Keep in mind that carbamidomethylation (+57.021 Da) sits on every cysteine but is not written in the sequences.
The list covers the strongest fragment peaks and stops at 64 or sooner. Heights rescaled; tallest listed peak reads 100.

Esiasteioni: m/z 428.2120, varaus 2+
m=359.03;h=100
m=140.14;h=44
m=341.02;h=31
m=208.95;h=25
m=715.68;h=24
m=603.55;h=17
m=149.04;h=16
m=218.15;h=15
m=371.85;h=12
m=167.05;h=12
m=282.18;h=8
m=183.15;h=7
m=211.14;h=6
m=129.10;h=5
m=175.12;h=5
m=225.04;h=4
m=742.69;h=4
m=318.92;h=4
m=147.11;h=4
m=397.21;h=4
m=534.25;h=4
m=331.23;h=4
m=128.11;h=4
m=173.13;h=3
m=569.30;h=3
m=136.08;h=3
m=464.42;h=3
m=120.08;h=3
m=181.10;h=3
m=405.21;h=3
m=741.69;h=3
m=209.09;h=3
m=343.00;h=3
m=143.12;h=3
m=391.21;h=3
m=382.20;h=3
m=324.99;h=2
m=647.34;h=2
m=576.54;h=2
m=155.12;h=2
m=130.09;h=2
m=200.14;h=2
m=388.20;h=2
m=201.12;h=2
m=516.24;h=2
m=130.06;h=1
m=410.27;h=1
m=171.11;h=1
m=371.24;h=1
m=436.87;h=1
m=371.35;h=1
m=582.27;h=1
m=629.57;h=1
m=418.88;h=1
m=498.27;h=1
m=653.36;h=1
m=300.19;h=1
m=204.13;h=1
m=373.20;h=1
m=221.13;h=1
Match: (pyro)-QPIETER (90%)
Modifications: cyclisation to pyroglutamate on the N-terminus | Chemical formula: C36H58N10O14 | Theoretical neutral mass: 854.4134 Da | Precursor error: -4.6 ppm | Matched intensity: 5% | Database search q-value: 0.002 | Protein match: Titin (Ttn, A2ASS6) | Protein positions: 17034-17040 | Protein's organism: Mus musculus | Order taken from the database: Q1-P2, T5-E6
Peaks accounted for:
175.12 → y1
405.21 → y3
534.25 → y4
647.34 → y5
209.09 → b2
516.24 → y4-H2O
181.10 → a2

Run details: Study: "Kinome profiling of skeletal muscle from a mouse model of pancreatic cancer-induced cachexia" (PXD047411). Origin (species): Mus musculus. Recorded for this sample: strain: C57BL/6J; material: quadriceps muscle; extract: multiplexed kinase inhibitor bead enrichment. Protease: trypsin. Measured on Q Exactive HF (HCD).